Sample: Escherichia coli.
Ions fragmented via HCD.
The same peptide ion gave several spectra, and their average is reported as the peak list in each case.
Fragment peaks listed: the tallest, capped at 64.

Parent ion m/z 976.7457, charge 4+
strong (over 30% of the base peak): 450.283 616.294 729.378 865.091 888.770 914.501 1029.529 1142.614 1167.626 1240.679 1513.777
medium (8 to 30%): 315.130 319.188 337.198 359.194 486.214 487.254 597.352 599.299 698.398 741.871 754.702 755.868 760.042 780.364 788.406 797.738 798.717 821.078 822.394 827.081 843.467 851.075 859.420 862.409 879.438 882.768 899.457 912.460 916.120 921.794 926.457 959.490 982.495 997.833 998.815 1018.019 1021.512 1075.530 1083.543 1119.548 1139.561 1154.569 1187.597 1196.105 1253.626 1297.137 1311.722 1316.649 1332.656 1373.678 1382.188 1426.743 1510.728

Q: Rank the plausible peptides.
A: AKHLFTSESVSEGHPDKIADQISDAVLDAILEQDPK
How sure: very strong
Also possible: n/a

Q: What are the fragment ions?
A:
m/z 729.378: y6
m/z 616.294: y5
m/z 1240.679: y11
m/z 888.770: b25³⁺
m/z 1513.777: y14
m/z 865.091: b24³⁺
m/z 450.283: b4
m/z 487.254: y4
m/z 1075.530: b20²⁺
m/z 921.794: b26³⁺
m/z 997.833: b28³⁺
m/z 755.868: b14²⁺
m/z 1426.743: y13
m/z 1311.722: y12
m/z 1332.656: b25²⁺
m/z 1139.561: b21²⁺
m/z 597.352: b5
m/z 1018.019: b19²⁺
m/z 1021.512: b29³⁺
m/z 319.188: b3-H2O
m/z 1196.105: b22²⁺
m/z 359.194: y3
m/z 1382.188: b26²⁺
m/z 486.214: LEQD internal
m/z 337.198: b3
m/z 982.495: b18²⁺
m/z 1510.728: b14
m/z 698.398: b6
m/z 1373.678: b13
m/z 315.130: ADQ internal
m/z 797.738: b22³⁺
m/z 1083.543: b10-NH3
m/z 959.490: b27³⁺
m/z 1297.137: b24²⁺
m/z 1316.649: b12
m/z 760.042: b21³⁺
m/z 1187.597: b11

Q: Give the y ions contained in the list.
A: y3, y4, y5, y6, y11, y12, y13 and y14.

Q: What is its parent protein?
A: S-adenosylmethionine synthase (metK, P0A817), residues 2 to 37.

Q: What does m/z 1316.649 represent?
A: The peak at m/z 1316.649 is the ion b12, which here means the first 12 residues (AKHLFTSESVSE), charge 1+.

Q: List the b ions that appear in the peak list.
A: b3, b4, b5, b6, b11, b12, b13, b14, b18, b19, b20, b21, b22, b24, b25, b26, b27, b28 and b29.